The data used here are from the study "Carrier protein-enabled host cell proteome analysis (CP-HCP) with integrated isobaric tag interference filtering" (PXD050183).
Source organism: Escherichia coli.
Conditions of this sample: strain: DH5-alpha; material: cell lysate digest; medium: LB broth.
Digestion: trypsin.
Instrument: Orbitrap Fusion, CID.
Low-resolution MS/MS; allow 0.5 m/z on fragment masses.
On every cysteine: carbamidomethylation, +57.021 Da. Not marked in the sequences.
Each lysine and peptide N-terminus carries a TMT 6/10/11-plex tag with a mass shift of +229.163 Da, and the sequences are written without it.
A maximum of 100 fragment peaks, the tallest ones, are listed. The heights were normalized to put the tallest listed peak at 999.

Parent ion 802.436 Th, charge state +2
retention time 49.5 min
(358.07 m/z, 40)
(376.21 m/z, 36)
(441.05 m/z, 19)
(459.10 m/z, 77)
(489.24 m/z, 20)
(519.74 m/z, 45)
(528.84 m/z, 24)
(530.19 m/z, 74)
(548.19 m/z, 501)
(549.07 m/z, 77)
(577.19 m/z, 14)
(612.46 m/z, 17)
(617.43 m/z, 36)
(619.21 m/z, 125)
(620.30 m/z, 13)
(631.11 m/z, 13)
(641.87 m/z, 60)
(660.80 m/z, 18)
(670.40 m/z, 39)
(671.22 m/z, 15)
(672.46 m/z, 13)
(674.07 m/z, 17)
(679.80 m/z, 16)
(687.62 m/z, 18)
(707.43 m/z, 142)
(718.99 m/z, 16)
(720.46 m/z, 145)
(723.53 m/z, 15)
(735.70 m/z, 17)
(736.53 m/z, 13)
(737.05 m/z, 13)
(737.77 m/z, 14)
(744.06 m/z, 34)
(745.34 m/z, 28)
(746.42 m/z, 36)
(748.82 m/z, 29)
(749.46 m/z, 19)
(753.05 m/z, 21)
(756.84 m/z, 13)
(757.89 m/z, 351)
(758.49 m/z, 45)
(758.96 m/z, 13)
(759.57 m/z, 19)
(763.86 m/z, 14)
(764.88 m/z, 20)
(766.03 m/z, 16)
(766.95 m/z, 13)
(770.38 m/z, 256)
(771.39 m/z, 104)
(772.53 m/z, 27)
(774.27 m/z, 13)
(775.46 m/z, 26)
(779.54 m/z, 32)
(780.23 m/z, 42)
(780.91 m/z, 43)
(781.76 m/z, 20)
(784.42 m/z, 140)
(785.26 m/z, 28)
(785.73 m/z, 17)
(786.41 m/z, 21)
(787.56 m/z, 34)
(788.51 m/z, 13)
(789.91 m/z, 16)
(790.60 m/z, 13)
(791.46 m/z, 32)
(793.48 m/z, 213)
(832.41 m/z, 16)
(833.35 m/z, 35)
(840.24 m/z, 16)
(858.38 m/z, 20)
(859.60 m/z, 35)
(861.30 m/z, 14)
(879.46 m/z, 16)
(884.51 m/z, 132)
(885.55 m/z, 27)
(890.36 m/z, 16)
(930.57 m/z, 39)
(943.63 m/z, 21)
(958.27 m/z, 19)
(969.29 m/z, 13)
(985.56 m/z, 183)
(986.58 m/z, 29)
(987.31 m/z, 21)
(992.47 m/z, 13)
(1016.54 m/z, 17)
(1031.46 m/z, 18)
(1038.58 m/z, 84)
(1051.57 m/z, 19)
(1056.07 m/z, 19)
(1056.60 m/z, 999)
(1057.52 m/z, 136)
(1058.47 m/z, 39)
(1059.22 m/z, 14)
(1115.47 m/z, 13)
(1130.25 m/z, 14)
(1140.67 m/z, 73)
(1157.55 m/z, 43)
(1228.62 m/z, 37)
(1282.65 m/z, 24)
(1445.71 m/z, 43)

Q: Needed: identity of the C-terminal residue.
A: A = alanine.

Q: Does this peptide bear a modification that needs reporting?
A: No reportable modification.

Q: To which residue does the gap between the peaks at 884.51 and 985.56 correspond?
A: gap=101.05; residue=threonine (T); residue mass=101.05

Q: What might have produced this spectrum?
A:
1. AQQLTLTAPEMTA (confidence 0.99)

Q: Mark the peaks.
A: b8 1056.60; y5 548.19; p-H2O^2 793.48; b7 985.56; y7 720.46; b8 M+1 1057.52; b6 884.51; y6 619.21; b5 771.39; b8-H2O 1038.58; y5 M+1 549.07; y5-H2O 530.19; y11-H2O 1157.55; b4 670.40; y8 833.35; b7 M+1 986.58; b6 M+1 885.55; b5 M+1 772.53; b10 1282.65; b4 M+1 671.22; y6 M+1 620.30

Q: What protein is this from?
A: Catalase-peroxidase 1 (katG1, Q7A978), residues 599 to 611.